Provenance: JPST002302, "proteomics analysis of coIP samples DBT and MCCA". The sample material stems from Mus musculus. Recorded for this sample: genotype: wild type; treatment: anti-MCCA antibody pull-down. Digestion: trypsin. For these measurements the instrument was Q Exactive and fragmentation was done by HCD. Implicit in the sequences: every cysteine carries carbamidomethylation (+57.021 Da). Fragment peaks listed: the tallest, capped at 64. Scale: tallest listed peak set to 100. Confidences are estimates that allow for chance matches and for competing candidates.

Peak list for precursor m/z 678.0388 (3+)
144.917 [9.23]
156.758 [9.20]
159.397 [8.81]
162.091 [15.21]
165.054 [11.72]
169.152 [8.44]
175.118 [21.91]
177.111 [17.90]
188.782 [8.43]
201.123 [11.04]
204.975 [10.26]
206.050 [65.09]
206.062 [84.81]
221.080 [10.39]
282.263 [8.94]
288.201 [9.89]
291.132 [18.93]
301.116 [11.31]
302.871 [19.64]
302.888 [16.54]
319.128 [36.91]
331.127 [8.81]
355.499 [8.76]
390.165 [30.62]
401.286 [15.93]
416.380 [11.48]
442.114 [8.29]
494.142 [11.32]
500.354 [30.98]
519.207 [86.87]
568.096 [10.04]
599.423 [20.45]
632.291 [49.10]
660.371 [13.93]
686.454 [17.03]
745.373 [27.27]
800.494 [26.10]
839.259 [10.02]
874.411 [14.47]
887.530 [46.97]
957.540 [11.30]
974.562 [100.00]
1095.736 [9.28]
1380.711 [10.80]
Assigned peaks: 162.091 is a1; 175.118 is y1; 201.123 is internal IS; 288.201 is y2; 291.132 is a2; 301.116 is b2-H2O; 319.128 is b2; 390.165 is b3; 401.286 is y3; 500.354 is y4; 519.207 is b4; 599.423 is y5; 632.291 is b5; 686.454 is y6; 745.373 is b6; 800.494 is y7; 874.411 is b7; 887.530 is y8; 957.540 is y9-NH3; 974.562 is y9
Leading candidate: (+42.01)-FEAEILEAISSNSVVIIR (fairly confident, 90%)
Theoretical neutral mass: 2031.0888 Da
Protein's organism: Mus musculus
Measured neutral mass: 2031.095 Da